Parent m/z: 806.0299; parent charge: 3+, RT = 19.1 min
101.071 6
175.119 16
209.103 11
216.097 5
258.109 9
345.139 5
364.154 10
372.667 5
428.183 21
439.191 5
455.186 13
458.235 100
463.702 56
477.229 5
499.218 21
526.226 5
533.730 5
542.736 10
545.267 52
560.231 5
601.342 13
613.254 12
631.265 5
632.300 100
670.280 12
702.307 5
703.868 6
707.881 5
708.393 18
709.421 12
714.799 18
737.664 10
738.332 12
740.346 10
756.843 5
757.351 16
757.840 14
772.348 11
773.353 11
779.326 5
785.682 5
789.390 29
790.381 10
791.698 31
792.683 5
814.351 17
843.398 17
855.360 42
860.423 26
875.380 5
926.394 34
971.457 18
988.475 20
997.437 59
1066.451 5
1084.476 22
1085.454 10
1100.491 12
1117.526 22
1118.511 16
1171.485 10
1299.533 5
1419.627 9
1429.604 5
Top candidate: HAETSSGGQAASSQEQAR(cit)SSPGER
Reliability: 99%
Modified residues: citrullination on R18; Chemical formula: C93H150N34O42; Protein: Filaggrin (FLG, P20930)
Annotation: {"101.071": "Imm-Q", "175.119": "y1", "209.103": "b2", "216.097": "internal SQ", "258.109": "internal QE", "345.139": "internal SQE", "364.154": "b8²⁺", "428.183": "b9²⁺", "439.191": "b4", "455.186": "b10-NH3²⁺", "458.235": "y4", "463.702": "b10²⁺", "499.218": "b11²⁺", "526.226": "b5", "533.730": "b12-H2O²⁺", "542.736": "b12²⁺", "545.267": "y5", "613.254": "b6", "632.300": "y6", "670.280": "b7", "714.799": "b15²⁺", "772.348": "y7-NH3", "789.390": "y7", "814.351": "b17²⁺", "843.398": "y8-NH3", "855.360": "b9", "860.423": "y8", "926.394": "b10", "971.457": "y9-NH3", "988.475": "y9", "997.437": "b11", "1066.451": "b12-H2O", "1084.476": "b12", "1100.491": "y10-NH3", "1117.526": "y10", "1171.485": "b13", "1419.627": "y13"}

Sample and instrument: The sample was prepared from Homo sapiens. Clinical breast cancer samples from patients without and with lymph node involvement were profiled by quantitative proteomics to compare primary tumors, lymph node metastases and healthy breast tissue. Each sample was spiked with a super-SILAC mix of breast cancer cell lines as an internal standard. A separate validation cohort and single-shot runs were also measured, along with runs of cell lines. Digestion protease: trypsin. Fragmented using HCD.